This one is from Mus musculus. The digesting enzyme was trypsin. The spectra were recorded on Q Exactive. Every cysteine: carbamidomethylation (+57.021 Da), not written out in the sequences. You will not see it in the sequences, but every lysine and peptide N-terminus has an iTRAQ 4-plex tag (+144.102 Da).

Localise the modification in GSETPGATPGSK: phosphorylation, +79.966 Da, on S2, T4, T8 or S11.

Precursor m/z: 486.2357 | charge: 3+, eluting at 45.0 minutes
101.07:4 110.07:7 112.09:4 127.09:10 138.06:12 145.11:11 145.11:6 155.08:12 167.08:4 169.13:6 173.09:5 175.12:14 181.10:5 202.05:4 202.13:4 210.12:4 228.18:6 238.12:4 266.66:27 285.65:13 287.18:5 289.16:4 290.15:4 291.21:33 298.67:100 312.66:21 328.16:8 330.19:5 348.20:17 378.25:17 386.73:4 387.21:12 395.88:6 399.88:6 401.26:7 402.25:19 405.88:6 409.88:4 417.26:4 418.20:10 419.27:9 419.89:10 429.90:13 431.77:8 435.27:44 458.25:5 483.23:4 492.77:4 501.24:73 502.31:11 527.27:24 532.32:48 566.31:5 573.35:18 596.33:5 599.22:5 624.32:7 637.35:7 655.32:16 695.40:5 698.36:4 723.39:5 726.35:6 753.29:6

The fragment evidence, b2 at 289.16 and b3 at 418.20, agrees with T4 but not with S2. b4 at 599.22 and b6 at 753.29: consistent with T4, not with T8. Modification at T4 explains y4²⁺ at 266.66, y3 at 435.27 and y4 at 532.32; modification at S11 does not. With the modification at T4, the peptide reads GSET(+79.97)PGATPGSK.

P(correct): 99%
Fragment assignments:
* 291.21 = y1 +K
* 378.25 = y2 +S
* 435.27 = y3 +G
* 532.32 = y4 +P
* 266.66 = y4²⁺
* 202.13 = b1 +G
* 289.16 = b2 +S
* 418.20 = b3 +E
* 599.22 = b4 +T(+79.97)
* 753.29 = b6 +PG
* 417.26 = y3-H2O
* 501.24 = b4-H3PO4
* 655.32 = b6-H3PO4
* 726.35 = b7-H3PO4
* 145.11 = whole tag